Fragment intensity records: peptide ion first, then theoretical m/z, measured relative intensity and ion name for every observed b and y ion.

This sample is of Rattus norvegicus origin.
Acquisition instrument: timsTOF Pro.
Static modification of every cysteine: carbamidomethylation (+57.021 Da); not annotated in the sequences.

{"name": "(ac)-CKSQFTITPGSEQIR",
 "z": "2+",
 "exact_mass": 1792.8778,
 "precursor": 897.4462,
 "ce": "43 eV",
 "mass": [887.458, 786.410, 418.175, 1008.482, 546.234, 693.302, 794.350, 1000.542, 331.143, 907.434, 1101.590, 545.304, 1248.658, 1249.588, 689.358, 416.262, 1463.749, 1376.717, 1105.535, 632.336, 288.203],
 "rel": [100, 90, 83, 46, 45, 40, 40, 39, 38, 30, 30, 21, 20, 17, 16, 14, 13, 13, 12, 10, 7],
 "ion": ["y8", "y7", "b3", "b8", "b4", "b5", "b6", "y9", "b2", "b7", "y10", "y4", "y11", "b11", "y6", "y3", "y13", "y12", "b9", "y5", "y2"]}

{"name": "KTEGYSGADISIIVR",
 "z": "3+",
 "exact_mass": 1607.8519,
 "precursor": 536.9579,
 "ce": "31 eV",
 "mass": [587.388, 500.355, 815.499, 666.309, 723.331, 1022.479, 700.472, 1109.511, 579.277, 909.395],
 "rel": [100, 84, 62, 57, 55, 54, 46, 42, 27, 12],
 "ion": ["y5", "y4", "y7", "b6", "b7", "b10", "y6", "b11", "b5", "b9"]}

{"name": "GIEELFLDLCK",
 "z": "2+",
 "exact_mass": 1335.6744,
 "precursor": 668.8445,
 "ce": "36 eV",
 "mass": [535.254, 648.339, 795.407, 908.491, 429.198, 307.143, 300.155, 542.282, 420.228, 1166.576, 1037.534, 689.350, 1190.576],
 "rel": [100, 92, 85, 66, 64, 57, 36, 25, 23, 18, 16, 15, 8],
 "ion": ["y4", "y5", "y6", "y7", "b4", "y2", "b3", "b5", "y3", "y9", "y8", "b6", "b10"]}

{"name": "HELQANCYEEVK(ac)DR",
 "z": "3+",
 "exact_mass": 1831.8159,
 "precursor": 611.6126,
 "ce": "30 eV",
 "mass": [817.405, 688.362, 559.320, 693.331, 460.251, 508.251, 853.362, 427.185, 980.468, 579.289, 347.169, 344.685, 290.146, 230.629, 380.193, 280.164, 570.753, 490.738, 267.109, 573.238, 637.759, 508.716, 409.206, 290.148, 1016.425, 627.775, 1140.499, 1274.511, 1145.468],
 "rel": [100, 84, 64, 58, 52, 49, 38, 37, 33, 23, 23, 21, 20, 20, 18, 17, 17, 16, 15, 14, 14, 13, 12, 12, 10, 9, 8, 7, 6],
 "ion": ["y6", "y5", "y4", "b6", "y3", "b4", "b7", "b7(2+)", "y7", "b5", "b6(2+)", "y5(2+)", "y2", "y3(2+)", "b3", "y4(2+)", "y8(2+)", "y7(2+)", "b2", "b9(2+)", "b10(2+)", "b8(2+)", "y6(2+)", "b5(2+)", "b8", "y9(2+)", "y8", "b10", "b9"]}

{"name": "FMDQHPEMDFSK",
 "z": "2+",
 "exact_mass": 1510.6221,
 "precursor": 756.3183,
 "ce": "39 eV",
 "mass": [756.313, 756.323, 853.376, 659.261, 1016.396, 496.240, 381.213, 279.116, 1118.494, 522.202, 1131.423, 394.143, 1233.521, 1278.492, 885.356, 990.435],
 "rel": [100, 94, 69, 49, 41, 38, 37, 32, 25, 24, 24, 23, 23, 21, 20, 19],
 "ion": ["b6", "y6", "y7", "b5", "b8", "y4", "y3", "b2", "y9", "b4", "b9", "b3", "y10", "b10", "b7", "y8"]}

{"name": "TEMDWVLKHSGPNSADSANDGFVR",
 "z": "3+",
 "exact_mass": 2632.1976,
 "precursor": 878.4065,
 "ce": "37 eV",
 "mass": [879.911, 675.308, 570.779, 815.864, 884.902, 762.313, 707.347, 478.277, 865.416, 963.936, 928.418, 748.354, 985.988, 778.384, 663.244, 1051.480, 477.165, 1079.027, 875.397, 791.870, 980.443],
 "rel": [100, 74, 68, 64, 61, 60, 56, 53, 50, 50, 46, 41, 41, 39, 38, 32, 30, 17, 8, 7, 7],
 "ion": ["y17(2+)", "y13(2+)", "b9(2+)", "y16(2+)", "b16(2+)", "b6", "y6", "y4", "y8", "b18(2+)", "b17(2+)", "b13(2+)", "y19(2+)", "y7", "b5", "y10", "b4", "y20(2+)", "b7", "b14(2+)", "y9"]}

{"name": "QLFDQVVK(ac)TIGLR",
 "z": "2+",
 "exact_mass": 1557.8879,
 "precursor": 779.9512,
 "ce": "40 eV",
 "mass": [559.356, 729.462, 504.245, 828.530, 927.599, 731.372, 345.224, 389.218, 830.441, 632.304, 458.309, 242.150, 1055.657, 288.203, 1170.684, 1101.594, 1317.753, 1000.546],
 "rel": [100, 94, 94, 81, 57, 56, 53, 47, 47, 46, 39, 37, 36, 34, 25, 24, 14, 4],
 "ion": ["y5", "y6", "b4", "y7", "y8", "b6", "y3", "b3", "b7", "b5", "y4", "b2", "y9", "y2", "y10", "b9", "y11", "b8"]}